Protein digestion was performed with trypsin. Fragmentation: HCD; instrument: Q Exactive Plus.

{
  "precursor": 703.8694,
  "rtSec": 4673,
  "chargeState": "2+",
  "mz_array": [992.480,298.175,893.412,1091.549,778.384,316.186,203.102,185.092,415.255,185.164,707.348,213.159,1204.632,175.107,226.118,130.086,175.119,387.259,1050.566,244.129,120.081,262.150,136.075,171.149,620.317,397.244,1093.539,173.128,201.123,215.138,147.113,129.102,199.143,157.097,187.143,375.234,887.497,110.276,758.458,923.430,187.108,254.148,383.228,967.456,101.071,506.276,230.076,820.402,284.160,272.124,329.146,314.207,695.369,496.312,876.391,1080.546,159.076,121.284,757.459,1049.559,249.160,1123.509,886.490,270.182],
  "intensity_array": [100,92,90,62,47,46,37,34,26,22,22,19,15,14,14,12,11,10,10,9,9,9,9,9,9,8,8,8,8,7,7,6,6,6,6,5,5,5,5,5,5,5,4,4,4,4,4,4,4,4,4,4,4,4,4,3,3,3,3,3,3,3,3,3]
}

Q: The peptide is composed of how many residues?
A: Number of residues: 13.

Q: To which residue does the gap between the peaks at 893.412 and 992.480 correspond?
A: The gap equals 99.068 and corresponds to valine (V), which has a residue mass of 99.068.

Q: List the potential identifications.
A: TTIVVDASNMLSR (99%)

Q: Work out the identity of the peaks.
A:
| m/z | ion |
|---|---|
| 175.119 | y1+ |
| 262.150 | y2+ |
| 375.234 | y3+ |
| 506.276 | y4+ |
| 620.317 | y5+ |
| 707.348 | y6+ |
| 778.384 | y7+ |
| 893.412 | y8+ |
| 992.480 | y9+ |
| 1091.549 | y10+ |
| 1204.632 | y11+ |
| 203.102 | b2+ |
| 316.186 | b3+ |
| 415.255 | b4+ |
| 876.391 | y8-NH3+ |
| 185.092 | b2-H2O+ |
| 298.175 | b3-H2O+ |
| 397.244 | b4-H2O+ |
| 496.312 | b5-H2O+ |
| 175.107 | a2+ |
| 387.259 | a4+ |
| 159.076 | internal AS |
| 171.149 | internal VV-CO |
| 173.128 | internal LS-CO |
| 185.164 | internal IV-CO |
| 187.143 | internal TI-CO |
| 199.143 | internal VV |
| 201.123 | internal LS |
| 213.159 | internal IV |
| 215.138 | internal TI |
| 314.207 | internal TIV |

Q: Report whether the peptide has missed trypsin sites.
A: No missed cleavages.

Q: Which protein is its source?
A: Acyl-coenzyme A oxidase (AXG93_2090s1070, A0A176W9Z7), residues 304 to 316; number of other genes with the same peptide: 1.

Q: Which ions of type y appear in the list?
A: y1, y2, y3, y4, y5, y6, y7, y8, y9, y10 and y11.

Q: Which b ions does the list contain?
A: b2, b3 and b4.